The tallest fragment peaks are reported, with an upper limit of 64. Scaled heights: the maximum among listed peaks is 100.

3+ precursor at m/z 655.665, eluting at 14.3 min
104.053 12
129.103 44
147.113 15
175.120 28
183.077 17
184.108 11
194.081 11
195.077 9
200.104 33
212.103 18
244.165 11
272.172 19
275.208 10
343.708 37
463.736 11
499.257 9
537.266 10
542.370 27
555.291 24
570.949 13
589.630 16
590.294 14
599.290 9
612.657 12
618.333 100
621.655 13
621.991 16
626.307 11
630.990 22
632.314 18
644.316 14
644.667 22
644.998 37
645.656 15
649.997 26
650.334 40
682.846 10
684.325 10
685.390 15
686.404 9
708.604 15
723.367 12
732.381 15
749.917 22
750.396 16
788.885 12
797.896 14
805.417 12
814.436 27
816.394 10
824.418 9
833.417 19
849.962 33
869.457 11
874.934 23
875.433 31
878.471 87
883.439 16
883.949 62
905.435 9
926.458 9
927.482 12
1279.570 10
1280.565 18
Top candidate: AQTAMVGDRSFDVQGARR 60%
Neutral mass: 1963.973 Da
Ion assignments:
m/z 650.33: parent-NH3 3+ isotope
m/z 343.71: y6 2+
m/z 200.10: b2
m/z 875.43: y16-NH3 2+ isotope
m/z 175.12: y1
m/z 650.00: parent-NH3 3+
m/z 874.93: y16-NH3 2+
m/z 183.08: b2-NH3
m/z 883.44: y16 2+
m/z 788.89: y14-NH3 2+
m/z 104.05: immonium M
m/z 723.37: y13-NH3 2+
m/z 1279.57: b12
m/z 824.42: y15-NH3 2+
m/z 686.40: y6

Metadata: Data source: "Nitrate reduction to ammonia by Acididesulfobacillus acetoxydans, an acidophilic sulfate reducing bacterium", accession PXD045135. Species sampled: Acididesulfobacillus acetoxydans. Experimental condition: strain: DSM 29876; material: cells; medium: anoxic basal medium with glycerol and yeast extract; time: mid-exponential phase; treatment: sulfate as electron acceptor (20 mM sulfate). Protein digestion was performed with trypsin. MS2 spectra: HCD, acquired on Orbitrap Exploris 480.